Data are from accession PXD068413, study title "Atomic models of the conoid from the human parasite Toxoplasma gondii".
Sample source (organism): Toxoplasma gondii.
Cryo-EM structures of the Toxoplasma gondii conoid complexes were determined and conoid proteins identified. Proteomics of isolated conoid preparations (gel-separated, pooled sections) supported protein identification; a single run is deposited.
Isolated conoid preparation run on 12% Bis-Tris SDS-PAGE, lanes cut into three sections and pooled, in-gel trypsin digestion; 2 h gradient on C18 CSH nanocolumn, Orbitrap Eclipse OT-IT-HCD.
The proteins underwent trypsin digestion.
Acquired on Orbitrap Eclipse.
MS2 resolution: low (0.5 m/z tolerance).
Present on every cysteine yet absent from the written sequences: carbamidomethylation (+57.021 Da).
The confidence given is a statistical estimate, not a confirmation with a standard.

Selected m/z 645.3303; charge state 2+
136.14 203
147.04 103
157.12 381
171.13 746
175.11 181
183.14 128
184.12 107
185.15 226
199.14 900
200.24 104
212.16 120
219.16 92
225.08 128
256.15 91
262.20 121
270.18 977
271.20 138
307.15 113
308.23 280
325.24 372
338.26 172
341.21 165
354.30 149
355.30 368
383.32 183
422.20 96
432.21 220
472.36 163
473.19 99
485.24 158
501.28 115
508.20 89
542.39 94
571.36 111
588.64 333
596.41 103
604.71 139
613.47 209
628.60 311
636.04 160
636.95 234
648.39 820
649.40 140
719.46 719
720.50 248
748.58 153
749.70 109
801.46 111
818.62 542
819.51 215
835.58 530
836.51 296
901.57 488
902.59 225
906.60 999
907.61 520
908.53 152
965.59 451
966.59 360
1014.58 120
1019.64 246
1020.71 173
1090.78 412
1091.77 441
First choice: NPIM(ox)VATDVASR
Assignment confidence: 99%
Modified residues: oxidation on M4; Precursor mass error: +1.2 ppm; Share of listed intensity explained: 31%; Protein: RNA helicase (DDX17, S8EZK1); Taxon: Toxoplasma gondii; Residues the ladder does not order: T7-D8, V9-A10
Peak assignments:
* 648.39 = y6
* 719.46 = y7
* 818.62 = y8
* 965.59 = y9
* 157.12 = y1-H2O
* 325.24 = b3
* 588.64 = y11++
* 308.23 = b3-NH3
* 720.50 = y7 isotope
* 432.21 = y4
* 819.51 = y8 isotope
* 175.11 = y1
* 472.36 = b4
* 649.40 = y6 isotope
* 262.20 = y2
* 212.16 = b2
* 571.36 = b5
* 801.46 = y8-NH3